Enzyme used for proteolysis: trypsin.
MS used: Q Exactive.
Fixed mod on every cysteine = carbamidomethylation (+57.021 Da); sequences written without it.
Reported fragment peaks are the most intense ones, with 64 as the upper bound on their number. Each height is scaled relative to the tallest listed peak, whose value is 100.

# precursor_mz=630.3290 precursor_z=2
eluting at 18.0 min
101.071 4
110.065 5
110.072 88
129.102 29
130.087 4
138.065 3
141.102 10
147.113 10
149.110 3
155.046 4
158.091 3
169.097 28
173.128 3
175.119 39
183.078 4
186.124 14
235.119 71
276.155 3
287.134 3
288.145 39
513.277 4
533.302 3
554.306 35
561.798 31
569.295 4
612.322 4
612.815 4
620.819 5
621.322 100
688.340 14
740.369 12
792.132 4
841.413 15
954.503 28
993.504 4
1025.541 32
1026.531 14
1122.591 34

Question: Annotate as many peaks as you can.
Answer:
imm H	110.072
internal-PA-28	141.102
y1-17	158.091
internal-PA	169.097
y1	175.119
b2	235.119
y2-17	287.134
b3-18	288.145
y9^2+	513.277
y4	554.306
y10^2+	561.798
internal-PALTAD	569.295
prec-18^2+	621.322
b7-18	688.340
y6	740.369
y7	841.413
y8	954.503
y9	1025.541
y10	1122.591

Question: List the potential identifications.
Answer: HPALTADHLER, probability 99%

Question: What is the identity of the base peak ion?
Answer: The signal at m/z 621.322 is annotated prec-18^2+: the whole peptide after loss of water.

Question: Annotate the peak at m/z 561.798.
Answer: Ion: y10^2+. m/z: 561.798. Corresponds to the last 10 residues (PALTADHLER), charge 2+.

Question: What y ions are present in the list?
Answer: y1, y4, y6, y7, y8, y9 and y10.